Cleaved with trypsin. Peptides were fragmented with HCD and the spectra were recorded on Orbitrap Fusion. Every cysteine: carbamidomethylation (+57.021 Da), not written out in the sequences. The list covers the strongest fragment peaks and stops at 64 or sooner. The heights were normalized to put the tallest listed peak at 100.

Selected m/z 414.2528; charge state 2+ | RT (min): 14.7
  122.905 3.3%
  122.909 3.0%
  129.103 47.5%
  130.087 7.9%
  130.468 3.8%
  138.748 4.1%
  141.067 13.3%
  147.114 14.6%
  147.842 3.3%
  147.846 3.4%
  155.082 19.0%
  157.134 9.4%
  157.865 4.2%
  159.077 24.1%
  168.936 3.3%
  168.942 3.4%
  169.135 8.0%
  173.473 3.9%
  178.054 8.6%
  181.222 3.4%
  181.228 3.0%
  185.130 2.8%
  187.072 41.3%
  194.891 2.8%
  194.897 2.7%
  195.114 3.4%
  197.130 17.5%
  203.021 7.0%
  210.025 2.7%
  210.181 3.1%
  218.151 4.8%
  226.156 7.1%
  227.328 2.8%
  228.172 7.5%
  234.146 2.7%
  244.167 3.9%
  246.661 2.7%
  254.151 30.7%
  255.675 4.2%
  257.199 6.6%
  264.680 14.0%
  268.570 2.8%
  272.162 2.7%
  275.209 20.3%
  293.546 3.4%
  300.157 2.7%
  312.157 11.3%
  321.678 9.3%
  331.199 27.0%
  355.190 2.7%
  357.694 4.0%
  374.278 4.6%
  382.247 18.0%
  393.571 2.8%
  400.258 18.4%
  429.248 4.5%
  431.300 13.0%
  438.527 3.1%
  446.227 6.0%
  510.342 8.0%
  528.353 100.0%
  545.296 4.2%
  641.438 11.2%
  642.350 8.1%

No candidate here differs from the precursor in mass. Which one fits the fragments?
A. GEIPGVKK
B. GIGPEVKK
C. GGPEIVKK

A
b and y ions with a match: 9 for A, 3 for B and 3 for C.

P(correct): 0.99
Fragment annotation:
147.114  y1 +K
275.209  y2 +K
374.278  y3 +V
431.300  y4 +G
528.353  y5 +P
264.680  y5++
641.438  y6 +I
187.072  b2 +GE
300.157  b3 +I
129.103  y1-H2O
130.087  y1-NH3
257.199  y2-H2O
159.077  a2
272.162  a3
254.151  int PGV
382.247  int PGVK